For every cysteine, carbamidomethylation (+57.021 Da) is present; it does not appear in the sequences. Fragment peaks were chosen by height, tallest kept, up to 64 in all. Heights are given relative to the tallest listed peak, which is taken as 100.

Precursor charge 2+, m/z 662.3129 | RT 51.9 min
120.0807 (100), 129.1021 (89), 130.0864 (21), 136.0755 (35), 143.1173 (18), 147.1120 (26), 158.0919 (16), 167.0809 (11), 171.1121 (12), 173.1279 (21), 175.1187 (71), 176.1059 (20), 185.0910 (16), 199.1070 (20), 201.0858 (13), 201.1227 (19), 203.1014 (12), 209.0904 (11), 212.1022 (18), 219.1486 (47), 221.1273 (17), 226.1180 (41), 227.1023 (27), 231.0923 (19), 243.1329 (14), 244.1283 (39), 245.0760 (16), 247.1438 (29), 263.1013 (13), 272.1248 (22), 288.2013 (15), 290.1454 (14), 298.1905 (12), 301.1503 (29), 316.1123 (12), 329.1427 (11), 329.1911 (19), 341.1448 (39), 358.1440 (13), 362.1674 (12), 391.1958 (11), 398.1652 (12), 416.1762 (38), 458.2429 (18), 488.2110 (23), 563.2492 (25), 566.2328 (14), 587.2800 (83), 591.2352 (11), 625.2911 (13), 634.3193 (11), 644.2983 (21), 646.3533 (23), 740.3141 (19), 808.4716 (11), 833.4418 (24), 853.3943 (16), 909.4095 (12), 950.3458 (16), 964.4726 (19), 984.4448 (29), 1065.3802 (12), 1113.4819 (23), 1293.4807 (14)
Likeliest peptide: IPEMIDYEGTR
Match confidence: strong
Mods: none | Molecular formula: C57H90N14O20S | Cleavages seen: 6 of 10 | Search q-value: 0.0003 | From protein: Dynein axonemal heavy chain 2 (Dnah2, P0C6F1) | Protein positions: 4194-4204 | Order not fixed by the main ion series: I1-P2, Y7-T10
Annotation: Imm-Y = 136.0755, y1-NH3 = 158.0919, y1 = 175.1187, y5 = 625.2911, y6 = 740.3141, y7 = 853.3943, y8 = 984.4448, y9 = 1113.4819

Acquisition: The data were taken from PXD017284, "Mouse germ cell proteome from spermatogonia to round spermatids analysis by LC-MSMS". The sample originates from Mus musculus. Conditions of this sample: material: male germ cells; time: round spermatids; fraction: fraction 1. Enzyme: trypsin. The peptide ions were fragmented by HCD; the mass spectrometer was Q Exactive HF.